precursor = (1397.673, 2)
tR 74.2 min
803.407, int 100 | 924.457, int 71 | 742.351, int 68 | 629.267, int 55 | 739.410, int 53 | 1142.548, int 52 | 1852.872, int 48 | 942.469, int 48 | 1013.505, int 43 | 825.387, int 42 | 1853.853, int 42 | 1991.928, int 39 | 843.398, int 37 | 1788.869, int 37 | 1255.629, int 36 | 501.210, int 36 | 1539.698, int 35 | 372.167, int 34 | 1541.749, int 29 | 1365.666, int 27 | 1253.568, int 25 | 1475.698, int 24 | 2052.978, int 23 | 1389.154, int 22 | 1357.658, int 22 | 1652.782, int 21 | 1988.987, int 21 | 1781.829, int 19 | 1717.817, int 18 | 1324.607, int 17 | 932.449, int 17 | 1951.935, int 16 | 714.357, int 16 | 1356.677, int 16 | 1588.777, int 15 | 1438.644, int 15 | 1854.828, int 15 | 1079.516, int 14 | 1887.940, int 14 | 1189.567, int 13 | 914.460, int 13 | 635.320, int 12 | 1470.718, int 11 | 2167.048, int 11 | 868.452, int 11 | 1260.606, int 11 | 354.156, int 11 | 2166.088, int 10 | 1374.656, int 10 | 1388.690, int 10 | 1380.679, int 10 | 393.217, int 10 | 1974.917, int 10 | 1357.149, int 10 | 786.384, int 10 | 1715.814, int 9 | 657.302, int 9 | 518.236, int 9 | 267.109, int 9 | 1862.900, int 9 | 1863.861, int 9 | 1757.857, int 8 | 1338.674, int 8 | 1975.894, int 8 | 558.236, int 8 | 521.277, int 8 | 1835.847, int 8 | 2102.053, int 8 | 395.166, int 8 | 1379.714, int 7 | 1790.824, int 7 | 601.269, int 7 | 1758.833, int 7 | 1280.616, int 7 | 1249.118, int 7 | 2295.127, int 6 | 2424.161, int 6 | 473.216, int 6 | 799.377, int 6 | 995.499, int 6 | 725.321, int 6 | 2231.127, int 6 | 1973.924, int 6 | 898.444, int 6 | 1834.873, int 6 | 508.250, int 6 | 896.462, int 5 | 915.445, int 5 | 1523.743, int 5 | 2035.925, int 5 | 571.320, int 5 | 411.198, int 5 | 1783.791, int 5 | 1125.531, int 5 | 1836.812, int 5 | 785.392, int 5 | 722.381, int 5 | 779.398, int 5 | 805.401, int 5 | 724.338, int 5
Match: AYHEQLTVAEITNAC[+71.0371]FEPANQM[+15.9949]VK (good, 90%)
Modified residues: propionamide on C15 and oxidation on M22 | Elemental formula: C121H188N32O40S2 | Matched intensity: 84% | Cleavages seen: 19 of 23 | Organism: Homo sapiens
Fragment annotation:
393.22 y3 +M[+15.9949]VK
521.28 y4 +Q
635.32 y5 +N
803.41 y7 +PA
932.45 y8 +E
1079.52 y9 +F
1253.57 y10 +C[+71.0371]
1324.61 y11 +A
1438.64 y12 +N
1539.70 y13 +T
1652.78 y14 +I
1781.83 y15 +E
1852.87 y16 +A
1951.94 y17 +V
2052.98 y18 +T
2166.09 y19 +L
1280.62 y22^2 +HEQ
372.17 b3 +AYH
501.21 b4 +E
629.27 b5 +Q
742.35 b6 +L
843.40 b7 +T
942.47 b8 +V
1013.51 b9 +A
1142.55 b10 +E
1255.63 b11 +I
1356.68 b12 +T
1470.72 b13 +N
1541.75 b14 +A
1715.81 b15 +C[+71.0371]
1862.90 b16 +F
1991.93 b17 +E
571.32 y5-CH4SO
739.41 y7-CH4SO
786.38 y7-NH3
868.45 y8-CH4SO
1189.57 y10-CH4SO
1260.61 y11-CH4SO
1374.66 y12-CH4SO
1475.70 y13-CH4SO
1588.78 y14-CH4SO
1717.82 y15-CH4SO
1788.87 y16-CH4SO
1834.87 y16-H2O
1835.85 y16-NH3
1887.94 y17-CH4SO
1988.99 y18-CH4SO
2035.93 y18-NH3
2102.05 y19-CH4SO
354.16 b3-H2O
724.34 b6-H2O
725.32 b6-NH3
825.39 b7-H2O
924.46 b8-H2O
995.50 b9-H2O
1125.53 b10-NH3
1338.67 b12-H2O
1523.74 b14-H2O
1973.92 b17-H2O
1974.92 b17-NH3
473.22 a4
714.36 a6
1365.67 prec-CH4SO^2
1389.15 prec-NH3^2
267.11 int(HE)
395.17 int(HEQ)
411.20 int(PANQ)
508.25 int(HEQL)
558.24 int(YHEQ)
657.30 int(PANQM[+15.9949]V)

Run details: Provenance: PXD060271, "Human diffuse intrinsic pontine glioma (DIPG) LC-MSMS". Species of origin: Homo sapiens. Sample details: material: cells; extract: anti-Flag immunoprecipitation. Digestion protease: trypsin. Instrument = Q Exactive HF; fragmentation = HCD.